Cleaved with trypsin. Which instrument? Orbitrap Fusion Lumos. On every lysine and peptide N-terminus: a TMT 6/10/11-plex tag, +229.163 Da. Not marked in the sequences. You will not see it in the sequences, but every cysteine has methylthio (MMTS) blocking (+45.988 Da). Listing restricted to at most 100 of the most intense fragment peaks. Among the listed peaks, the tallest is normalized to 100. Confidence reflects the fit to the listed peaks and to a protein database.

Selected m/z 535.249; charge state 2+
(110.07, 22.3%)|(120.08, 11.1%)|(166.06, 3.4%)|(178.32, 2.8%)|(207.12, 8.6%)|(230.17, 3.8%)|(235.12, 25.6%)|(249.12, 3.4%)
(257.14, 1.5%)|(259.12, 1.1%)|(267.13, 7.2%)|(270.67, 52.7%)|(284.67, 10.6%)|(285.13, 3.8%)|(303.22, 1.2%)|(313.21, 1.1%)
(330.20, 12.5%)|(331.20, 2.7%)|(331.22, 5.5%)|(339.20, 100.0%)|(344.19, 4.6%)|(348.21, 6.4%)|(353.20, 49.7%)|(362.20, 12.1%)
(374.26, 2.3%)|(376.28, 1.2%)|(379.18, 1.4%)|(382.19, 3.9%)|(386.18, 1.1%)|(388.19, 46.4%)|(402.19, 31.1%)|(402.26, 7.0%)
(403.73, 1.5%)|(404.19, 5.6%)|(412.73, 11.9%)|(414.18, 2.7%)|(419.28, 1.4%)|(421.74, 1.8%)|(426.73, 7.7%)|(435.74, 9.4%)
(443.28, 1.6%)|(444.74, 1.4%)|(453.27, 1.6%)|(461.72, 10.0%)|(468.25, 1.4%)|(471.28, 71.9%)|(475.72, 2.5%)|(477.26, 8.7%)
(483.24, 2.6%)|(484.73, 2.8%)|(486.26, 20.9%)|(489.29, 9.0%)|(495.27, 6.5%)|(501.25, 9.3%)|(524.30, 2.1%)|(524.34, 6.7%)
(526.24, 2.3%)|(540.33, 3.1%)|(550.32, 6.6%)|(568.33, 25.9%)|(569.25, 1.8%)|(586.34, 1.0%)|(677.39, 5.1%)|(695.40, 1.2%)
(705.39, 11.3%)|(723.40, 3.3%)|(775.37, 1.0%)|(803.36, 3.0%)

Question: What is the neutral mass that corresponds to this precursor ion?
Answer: The m/z less the proton mass (1.00728), all multiplied by 2, is 1068.483 Da.

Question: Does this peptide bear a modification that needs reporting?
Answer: Yes, the peptide bears phosphorylation on S3.

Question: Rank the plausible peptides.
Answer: TAS[+79.9663]PHFT - 99%

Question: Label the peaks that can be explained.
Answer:
* 267.13 = y(2)
* 404.19 = y(3)
* 501.25 = y(4)
* 331.22 = b(1)
* 402.26 = b(2)
* 569.25 = b(3)
* 803.36 = b(5)
* 402.19 = b(5)(2+)
* 475.72 = b(6)(2+)
* 249.12 = y(2)-H2O
* 386.18 = y(3)-H2O
* 483.24 = y(4)-H2O
* 471.28 = b(3)-H3PO4
* 568.33 = b(4)-H3PO4
* 705.39 = b(5)-H3PO4
* 353.20 = b(5)-H3PO4(2+)
* 426.73 = b(6)-H3PO4(2+)
* 303.22 = a(1)
* 374.26 = a(2)
* 775.37 = a(5)
* 486.26 = precursor-H3PO4(2+)
* 526.24 = precursor-H2O(2+)
* 207.12 = int(PH-CO)
* 235.12 = int(PH)
* 257.14 = int(HF-CO)
* 285.13 = int(HF)
* 382.19 = int(PHF)
* 110.07 = immonium H
* 120.08 = immonium F
* 230.17 = whole tag